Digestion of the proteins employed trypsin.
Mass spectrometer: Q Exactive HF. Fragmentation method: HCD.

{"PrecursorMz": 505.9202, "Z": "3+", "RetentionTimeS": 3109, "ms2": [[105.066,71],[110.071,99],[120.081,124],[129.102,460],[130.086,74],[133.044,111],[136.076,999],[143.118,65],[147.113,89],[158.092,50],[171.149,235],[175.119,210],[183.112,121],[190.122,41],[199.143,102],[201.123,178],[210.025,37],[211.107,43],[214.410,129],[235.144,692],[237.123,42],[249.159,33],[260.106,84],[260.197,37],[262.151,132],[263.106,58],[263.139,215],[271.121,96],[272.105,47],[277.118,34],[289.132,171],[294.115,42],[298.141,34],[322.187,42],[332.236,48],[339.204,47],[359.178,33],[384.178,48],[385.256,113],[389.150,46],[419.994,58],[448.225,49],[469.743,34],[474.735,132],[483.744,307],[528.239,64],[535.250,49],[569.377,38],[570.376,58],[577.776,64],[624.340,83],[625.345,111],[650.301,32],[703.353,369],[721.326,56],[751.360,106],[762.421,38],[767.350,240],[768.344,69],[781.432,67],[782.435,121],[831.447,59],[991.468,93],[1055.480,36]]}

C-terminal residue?
R, arginine.

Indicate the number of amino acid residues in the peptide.
Number of residues: 12.

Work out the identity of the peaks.
y1 +R: 175.119
y2 +F: 322.187
y6: 767.350
y6²⁺: 384.178
y7²⁺ +K: 448.225
y8 +C[Carbamidomethyl]: 1055.480
y8²⁺: 528.239
y9²⁺ +V: 577.776
b2 +YV: 263.139
y1-NH3: 158.092
y6-CH4SO: 703.353
y7-CH4SO: 831.447
a2: 235.144
VVC[Carbamidomethyl] internal: 359.178
imm(F): 120.081
imm(C(cam)): 133.044
imm(Y): 136.076

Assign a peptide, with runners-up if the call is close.
YVVVC[Carbamidomethyl]KPM[Oxidation]SNFR 99%

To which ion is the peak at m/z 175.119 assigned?
m/z 175.119 is identified as y1, representing the last residue (R), charge 1+.